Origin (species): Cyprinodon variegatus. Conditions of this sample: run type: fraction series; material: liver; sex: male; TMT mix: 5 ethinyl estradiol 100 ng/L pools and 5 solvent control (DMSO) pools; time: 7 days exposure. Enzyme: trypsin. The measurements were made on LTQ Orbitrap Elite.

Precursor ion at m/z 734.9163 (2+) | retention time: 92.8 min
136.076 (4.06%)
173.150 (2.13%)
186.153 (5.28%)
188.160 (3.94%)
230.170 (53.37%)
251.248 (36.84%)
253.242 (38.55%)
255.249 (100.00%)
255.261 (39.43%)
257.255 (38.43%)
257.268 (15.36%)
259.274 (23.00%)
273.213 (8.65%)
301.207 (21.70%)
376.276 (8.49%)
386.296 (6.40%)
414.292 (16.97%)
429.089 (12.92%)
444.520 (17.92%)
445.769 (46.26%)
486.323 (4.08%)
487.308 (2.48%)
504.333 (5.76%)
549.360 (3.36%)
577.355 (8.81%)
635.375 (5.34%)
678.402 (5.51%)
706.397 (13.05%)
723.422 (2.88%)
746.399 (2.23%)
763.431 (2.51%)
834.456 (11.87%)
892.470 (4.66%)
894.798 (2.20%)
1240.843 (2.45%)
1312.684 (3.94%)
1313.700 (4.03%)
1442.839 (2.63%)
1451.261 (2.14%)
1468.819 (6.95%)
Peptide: (tmt)-ALYEQMQK(tmt)
Estimated confidence: confident
Elemental formula: C60[13C]8H111N13[15N]2O18S | Calculated mass: 1467.8161 Da | Mass error: +1.3 ppm | Intensity explained: 33% | Backbone bonds with an ion: 7 of 7 | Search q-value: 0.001 | Species: Cyprinodon variegatus | Stretches of unproven order: none
Marked peaks:
immonium Y: 136.08
tag ion: 230.17
a1: 273.21
b1: 301.21
y1: 376.28
a2: 386.30
b2: 414.29
y2-H2O: 486.32
y2-NH3: 487.31
y2: 504.33
a3: 549.36
b3: 577.36
y3: 635.38
a4: 678.40
b4: 706.40
y4-NH3: 746.40
y4: 763.43
b5: 834.46
y5: 892.47
parent: 1468.82